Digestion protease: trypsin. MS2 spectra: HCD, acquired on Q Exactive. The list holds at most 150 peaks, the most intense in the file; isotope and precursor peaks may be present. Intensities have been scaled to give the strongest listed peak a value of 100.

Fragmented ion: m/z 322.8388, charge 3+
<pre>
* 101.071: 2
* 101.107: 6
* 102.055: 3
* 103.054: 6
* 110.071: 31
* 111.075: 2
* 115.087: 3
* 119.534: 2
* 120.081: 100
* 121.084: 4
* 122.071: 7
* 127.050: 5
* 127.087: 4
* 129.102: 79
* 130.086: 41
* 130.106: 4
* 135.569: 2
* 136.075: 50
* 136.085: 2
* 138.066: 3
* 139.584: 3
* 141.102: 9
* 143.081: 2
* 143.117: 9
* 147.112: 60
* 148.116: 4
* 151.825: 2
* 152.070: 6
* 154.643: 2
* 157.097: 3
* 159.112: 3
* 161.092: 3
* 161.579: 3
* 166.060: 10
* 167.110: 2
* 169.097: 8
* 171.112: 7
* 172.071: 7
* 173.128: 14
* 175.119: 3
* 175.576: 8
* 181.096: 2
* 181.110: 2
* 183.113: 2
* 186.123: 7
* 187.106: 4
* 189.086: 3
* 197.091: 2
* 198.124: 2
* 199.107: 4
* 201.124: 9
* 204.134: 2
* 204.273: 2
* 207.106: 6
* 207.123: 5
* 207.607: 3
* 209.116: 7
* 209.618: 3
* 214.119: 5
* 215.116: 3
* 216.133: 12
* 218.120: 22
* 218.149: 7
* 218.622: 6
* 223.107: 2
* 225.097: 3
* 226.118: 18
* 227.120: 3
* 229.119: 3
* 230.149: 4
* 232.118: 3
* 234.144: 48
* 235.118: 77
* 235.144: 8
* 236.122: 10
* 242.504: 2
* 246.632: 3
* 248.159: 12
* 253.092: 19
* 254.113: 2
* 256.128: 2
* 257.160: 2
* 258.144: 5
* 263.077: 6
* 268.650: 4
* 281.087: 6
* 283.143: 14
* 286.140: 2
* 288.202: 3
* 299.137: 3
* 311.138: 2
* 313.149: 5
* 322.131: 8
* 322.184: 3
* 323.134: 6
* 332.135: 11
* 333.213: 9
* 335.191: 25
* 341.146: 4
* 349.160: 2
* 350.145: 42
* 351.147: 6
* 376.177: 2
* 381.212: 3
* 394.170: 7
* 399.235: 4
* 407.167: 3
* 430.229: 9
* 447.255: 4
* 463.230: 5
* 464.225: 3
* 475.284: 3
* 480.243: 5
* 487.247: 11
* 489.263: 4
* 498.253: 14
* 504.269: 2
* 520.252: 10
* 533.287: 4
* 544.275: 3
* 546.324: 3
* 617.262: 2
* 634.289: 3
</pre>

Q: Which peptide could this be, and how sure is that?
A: PHDLGNVSK 99%

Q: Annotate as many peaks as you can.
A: y1 (147.112), y2 (234.144), y3 (333.213), y3++ (167.110), y4 (447.255), b2 (235.118), b3 (350.145), b3++ (175.576), b4 (463.230), b4++ (232.118), b5 (520.252), b6 (634.289), y1-H2O (129.102), y1-NH3 (130.086), y2-H2O (216.133), y4-NH3 (430.229), y5-NH3 (487.247), b3-H2O (332.135), b6-NH3 (617.262), a2 (207.123), internal DLG (286.140), imm. K (101.107), imm. H (110.071), imm. H isotope (111.075), y1-H2O isotope (130.106), y1 isotope (148.116), b2 isotope (236.122), b3 isotope (351.147)

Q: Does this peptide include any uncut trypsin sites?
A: No site was missed.